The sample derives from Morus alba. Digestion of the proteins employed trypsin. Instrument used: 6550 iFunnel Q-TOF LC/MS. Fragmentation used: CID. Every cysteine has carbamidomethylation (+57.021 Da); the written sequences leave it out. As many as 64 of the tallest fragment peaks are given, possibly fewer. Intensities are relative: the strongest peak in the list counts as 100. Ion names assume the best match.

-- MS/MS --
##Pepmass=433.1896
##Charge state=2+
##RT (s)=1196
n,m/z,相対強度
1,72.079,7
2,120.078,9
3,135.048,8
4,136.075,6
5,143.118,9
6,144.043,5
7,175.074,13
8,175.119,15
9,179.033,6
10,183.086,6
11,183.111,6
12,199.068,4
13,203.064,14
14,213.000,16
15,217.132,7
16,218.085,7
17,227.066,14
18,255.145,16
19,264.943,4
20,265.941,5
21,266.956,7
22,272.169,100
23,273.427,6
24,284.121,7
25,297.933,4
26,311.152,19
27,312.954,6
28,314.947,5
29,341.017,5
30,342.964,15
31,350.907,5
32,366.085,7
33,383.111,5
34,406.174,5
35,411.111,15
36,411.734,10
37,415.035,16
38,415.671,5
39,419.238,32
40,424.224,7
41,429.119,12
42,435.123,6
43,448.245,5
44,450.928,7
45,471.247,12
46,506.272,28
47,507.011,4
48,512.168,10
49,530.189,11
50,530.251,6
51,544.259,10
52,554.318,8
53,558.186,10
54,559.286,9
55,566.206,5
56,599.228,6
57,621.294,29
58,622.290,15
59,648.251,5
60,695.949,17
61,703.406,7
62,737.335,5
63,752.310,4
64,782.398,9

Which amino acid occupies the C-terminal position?
Residue: arginine (R).

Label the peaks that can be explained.
175.119 is y1; 272.169 is y2; 419.238 is y3; 506.272 is y4; 621.294 is y5; 311.152 is y5++; 255.145 is y2-NH3; 227.066 is b2-H2O; 429.119 is b4-H2O; 120.078 is imm F

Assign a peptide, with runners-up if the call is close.
1) EDDSFPR, 99%

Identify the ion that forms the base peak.
What appears at m/z 272.169 is y2, namely the last 2 residues (PR), charge 1+.